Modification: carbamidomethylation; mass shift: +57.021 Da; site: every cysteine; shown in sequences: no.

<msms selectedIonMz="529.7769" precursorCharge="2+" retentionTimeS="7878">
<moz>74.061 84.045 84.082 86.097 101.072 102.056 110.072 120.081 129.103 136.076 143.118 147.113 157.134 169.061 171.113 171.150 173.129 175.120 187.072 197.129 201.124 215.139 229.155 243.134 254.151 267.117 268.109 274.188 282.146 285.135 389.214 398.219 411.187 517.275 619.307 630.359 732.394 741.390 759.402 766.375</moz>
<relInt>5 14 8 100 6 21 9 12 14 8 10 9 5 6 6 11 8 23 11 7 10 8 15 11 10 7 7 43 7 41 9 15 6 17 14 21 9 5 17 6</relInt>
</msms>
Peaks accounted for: 175.120 y1, 274.188 y2, 389.214 y3, 517.275 y4, 630.359 y5, 759.402 y6, 187.072 b2, 741.390 y6-18, 169.061 b2-18, 282.146 b3-18, 411.187 b4-18, 102.056 a1, 143.118 internal-GL-28, 171.113 internal-GL, 215.139 internal-LE-28, 243.134 internal-LE, 84.045 E-18 immonium, 86.097 L/I immonium, 101.072 Q immonium
Sequence: EGLEIQDVR (confidence 0.99)
Modified residues: none; Calculated monoisotopic mass: 1057.5404 Da; Mass error: -1.1 ppm; Organism: Danio rerio; Observed mass: 1057.539 Da

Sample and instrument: The material is from Danio rerio. Experimental condition: material: whole brain homogenate. The peptides result from digestion with trypsin. Measured on Q Exactive.